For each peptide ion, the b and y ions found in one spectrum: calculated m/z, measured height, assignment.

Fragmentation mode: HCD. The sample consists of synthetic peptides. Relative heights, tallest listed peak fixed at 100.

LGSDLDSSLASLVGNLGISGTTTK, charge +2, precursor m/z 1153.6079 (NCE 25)
	147.113  3 (y1)
	248.160  7 (y2)
	349.208  10 (y3)
	373.172  9 (b4)
	450.256  5 (y4)
	486.256  6 (b5)
	507.277  16 (y5)
	594.309  42 (y6)
	601.283  16 (b6)
	688.315  10 (b7)
	707.393  8 (y7)
	764.415  35 (y8)
	775.347  10 (b8)
	877.499  14 (y9)
	888.431  15 (b9)
	959.468  22 (b10)
	991.542  15 (y10)
	1046.500  10 (b11)
	1048.563  100 (y11)
	1147.632  48 (y12)
	1159.584  9 (b12)
	1258.652  22 (b13)
	1260.716  20 (y13)
	1315.674  3 (b14)
	1347.748  40 (y14)
	1418.785  30 (y15)
	1429.717  3 (b15)
	1531.869  10 (y16)
	1542.801  6 (b16)
	1599.822  2 (b17)
	1618.901  5 (y17)
	1705.933  6 (y18)
	1712.906  3 (b18)
	1820.960  3 (y19)

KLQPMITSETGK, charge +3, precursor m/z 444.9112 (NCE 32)
	147.113  28 (y1)
	185.626  1 (b3(2+))
	204.134  28 (y2)
	234.152  4 (b4(2+))
	242.186  6 (b2)
	261.132  1 (y5(2+))
	305.182  56 (y3)
	311.656  5 (y6(2+))
	368.198  2 (y7(2+))
	370.245  59 (b3)
	406.739  1 (b7(2+))
	434.225  16 (y4)
	467.298  59 (b4)
	482.244  3 (y9(2+))
	521.257  54 (y5)
	598.338  69 (b5)
	622.304  100 (y6)
	711.422  14 (b6)
	735.388  30 (y7)
	866.429  2 (y8)

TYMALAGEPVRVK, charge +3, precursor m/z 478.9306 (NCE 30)
	147.113  9 (y1)
	246.181  1 (y2)
	265.118  43 (b2)
	299.705  28 (y5(2+))
	364.227  2 (y6(2+))
	392.737  7 (y7(2+))
	396.159  6 (b3)
	402.282  6 (y3)
	428.256  23 (y8(2+))
	467.196  5 (b4)
	484.798  27 (y9(2+))
	501.351  5 (y4)
	520.317  28 (y10(2+))
	585.837  49 (y11(2+))
	598.404  100 (y5)
	667.368  5 (y12(2+))
	727.446  11 (y6)
	784.468  62 (y7)
	855.505  56 (y8)
	968.589  16 (y9)
	1039.626  7 (y10)

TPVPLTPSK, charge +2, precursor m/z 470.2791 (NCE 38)
	147.113  66 (y1)
	199.108  68 (b2)
	234.145  18 (y2)
	298.176  18 (b3)
	321.695  28 (y6(2+))
	331.198  100 (y3)
	432.245  40 (y4)
	545.329  14 (y5)
	642.382  91 (y6)
	741.451  11 (y7)

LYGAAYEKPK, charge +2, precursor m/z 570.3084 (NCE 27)
	147.113  1 (y1)
	244.166  8 (y2)
	277.155  27 (b2)
	332.687  1 (y5(2+))
	334.176  15 (b3)
	368.205  2 (y6(2+))
	372.261  6 (y3)
	403.724  1 (y7(2+))
	405.213  6 (b4)
	432.235  19 (y8(2+))
	476.250  4 (b5)
	501.303  6 (y4)
	513.766  35 (y9(2+))
	639.314  1 (b6)
	664.366  15 (y5)
	735.404  23 (y6)
	768.356  2 (b7)
	806.441  9 (y7)
	863.462  100 (y8)
	896.451  1 (b8)
	993.504  1 (b9)
	1026.526  13 (y9)

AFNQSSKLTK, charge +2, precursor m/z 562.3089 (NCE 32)
	147.113  34 (y1)
	219.113  57 (b2)
	248.160  37 (y2)
	333.156  17 (b3)
	361.245  19 (y3)
	396.235  5 (y7(2+))
	438.732  1 (b8(2+))
	453.256  69 (y8(2+))
	461.214  8 (b4)
	489.340  7 (y4)
	526.790  44 (y9(2+))
	548.246  4 (b5)
	576.372  23 (y5)
	635.278  2 (b6)
	663.404  87 (y6)
	763.373  4 (b7)
	791.462  37 (y7)
	876.457  12 (b8)
	905.505  100 (y8)
	977.505  9 (b9)
	1052.573  3 (y9)